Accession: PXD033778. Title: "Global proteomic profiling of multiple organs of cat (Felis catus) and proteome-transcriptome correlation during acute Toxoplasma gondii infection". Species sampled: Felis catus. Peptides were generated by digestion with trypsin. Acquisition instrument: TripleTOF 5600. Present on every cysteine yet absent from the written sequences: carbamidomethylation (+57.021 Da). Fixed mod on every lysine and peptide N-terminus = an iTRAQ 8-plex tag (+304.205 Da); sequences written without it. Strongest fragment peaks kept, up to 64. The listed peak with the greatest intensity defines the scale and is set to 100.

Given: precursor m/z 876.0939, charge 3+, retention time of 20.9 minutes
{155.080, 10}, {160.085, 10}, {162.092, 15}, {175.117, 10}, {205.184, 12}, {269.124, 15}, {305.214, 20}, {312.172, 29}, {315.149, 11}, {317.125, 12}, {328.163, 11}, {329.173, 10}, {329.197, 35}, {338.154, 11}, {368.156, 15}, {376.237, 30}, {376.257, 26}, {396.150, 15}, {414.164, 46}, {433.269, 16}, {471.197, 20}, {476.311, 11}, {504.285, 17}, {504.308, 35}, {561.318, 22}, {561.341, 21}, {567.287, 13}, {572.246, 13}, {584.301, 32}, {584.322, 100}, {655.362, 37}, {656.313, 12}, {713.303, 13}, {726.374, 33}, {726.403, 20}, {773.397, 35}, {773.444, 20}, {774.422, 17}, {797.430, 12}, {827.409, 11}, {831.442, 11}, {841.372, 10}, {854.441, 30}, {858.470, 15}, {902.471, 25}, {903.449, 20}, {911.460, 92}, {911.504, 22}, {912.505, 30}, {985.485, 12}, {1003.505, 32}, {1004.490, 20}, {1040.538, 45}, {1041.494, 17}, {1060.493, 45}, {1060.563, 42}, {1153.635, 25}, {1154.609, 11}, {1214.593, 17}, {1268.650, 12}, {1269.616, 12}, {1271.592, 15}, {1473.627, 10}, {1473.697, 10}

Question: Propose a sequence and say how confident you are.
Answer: {"AGAGPDETGPGGSDLEGGAAAPASPGR": "99%"}

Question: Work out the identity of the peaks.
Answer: y1 175.117 | GPGG internal 269.124 | tag ion 305.214 | y3-17 312.172 | y3 329.197 | b1 376.257 | PGGSD internal 414.164 | b2 433.269 | a3 476.311 | b3 504.308 | b4 561.341 | y6-17 567.287 | y6 584.322 | y7 655.362 | y8 726.403 | b6 773.397 | y9 797.430 | y10 854.441 | y11 911.460 | b8-18 985.485 | b8 1003.505 | b11 1214.593 | b12 1271.592 | b14 1473.697

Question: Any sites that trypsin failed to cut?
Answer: None.

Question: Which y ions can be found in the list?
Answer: y1, y3, y6, y7, y8, y9, y10 and y11.